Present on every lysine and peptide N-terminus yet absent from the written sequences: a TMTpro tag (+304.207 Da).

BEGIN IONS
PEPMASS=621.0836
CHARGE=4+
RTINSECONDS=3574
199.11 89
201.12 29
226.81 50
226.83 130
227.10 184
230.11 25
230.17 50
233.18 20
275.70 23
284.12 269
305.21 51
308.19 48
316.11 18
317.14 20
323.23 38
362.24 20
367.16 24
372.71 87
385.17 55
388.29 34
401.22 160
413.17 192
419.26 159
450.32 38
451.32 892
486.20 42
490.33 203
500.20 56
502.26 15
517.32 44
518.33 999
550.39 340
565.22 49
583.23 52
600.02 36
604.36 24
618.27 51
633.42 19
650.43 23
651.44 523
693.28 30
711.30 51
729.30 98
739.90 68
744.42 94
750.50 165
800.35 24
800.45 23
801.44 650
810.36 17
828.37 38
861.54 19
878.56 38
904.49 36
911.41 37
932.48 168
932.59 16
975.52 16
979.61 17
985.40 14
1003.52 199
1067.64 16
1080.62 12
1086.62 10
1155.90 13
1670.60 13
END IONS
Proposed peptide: GGVPEGMAPEGESTQVTVK (confident)
Mods: only the fixed ones
Precursor error: -1.0 ppm
Explained intensity: 80%
Cleavages seen: 13 of 18
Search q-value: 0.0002
Protein match: Guanosine monophosphate reductase (B9G79_10140, A0A1Z3N8V4)
Residues: 275-293
Species: Bdellovibrio bacteriovorus
Order not shown by the fragments: P4-E5, P9-S13
Matched peaks:
518.33	b3
451.32	y1
801.44	b6
651.44	y3
550.39	y2
284.12	internal PEG
490.33	a3
1003.52	b8
413.17	internal PEGE
227.10	internal PE
932.48	b7
750.50	y4
419.26	b2
744.42	b5
199.11	internal PE-28
739.90	y11^2
500.20	internal PEGES
305.21	intact tag
486.20	internal PEGMA
878.56	y5
904.49	a7
201.12	internal VT
230.11	internal TQ
275.70	y2^2
317.14	internal STQ
362.24	b1
861.54	y5-17
633.42	y3-18
316.11	internal EGE
979.61	y6
975.52	a8

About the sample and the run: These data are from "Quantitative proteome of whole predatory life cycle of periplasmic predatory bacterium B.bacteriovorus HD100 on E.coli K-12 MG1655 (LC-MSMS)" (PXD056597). Source organism: Bdellovibrio bacteriovorus HD100. The sample: strain: HD100 and K-12 MG1655; material: cell pellet; genotype: wild type; medium: Ca/HEPES buffer. The proteins were cleaved with trypsin. The spectra were recorded on Orbitrap Fusion Lumos.